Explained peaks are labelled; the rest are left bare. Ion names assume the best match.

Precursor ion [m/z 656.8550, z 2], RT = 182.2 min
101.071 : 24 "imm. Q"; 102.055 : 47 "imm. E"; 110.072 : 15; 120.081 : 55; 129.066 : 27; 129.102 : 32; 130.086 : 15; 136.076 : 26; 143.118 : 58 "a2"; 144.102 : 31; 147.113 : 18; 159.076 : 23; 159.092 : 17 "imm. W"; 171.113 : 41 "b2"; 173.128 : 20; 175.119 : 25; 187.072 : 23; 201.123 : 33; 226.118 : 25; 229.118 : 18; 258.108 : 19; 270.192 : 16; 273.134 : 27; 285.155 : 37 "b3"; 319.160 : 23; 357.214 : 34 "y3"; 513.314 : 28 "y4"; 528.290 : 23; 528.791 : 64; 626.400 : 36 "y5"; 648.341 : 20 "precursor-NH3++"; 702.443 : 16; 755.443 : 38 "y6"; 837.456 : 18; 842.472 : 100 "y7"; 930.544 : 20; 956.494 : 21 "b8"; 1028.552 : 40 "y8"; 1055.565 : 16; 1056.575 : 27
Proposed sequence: GLNWSELRPQL
Conf.: 0.99
Could also be: -
Modified residues: none
Molecular formula: C59H93N17O17
Error: +1.5 ppm
Bond coverage: 7 of 10
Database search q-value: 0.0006
Specificity: one end was not made by the enzyme
Order taken from the database: G1-L2, P9-L11

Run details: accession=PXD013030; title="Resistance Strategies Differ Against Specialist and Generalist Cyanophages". Sample conditions: organism: Synechococcus; treatment: cyanophage infection. Digestion protease: trypsin. How were the spectra acquired? On Q Exactive, using HCD.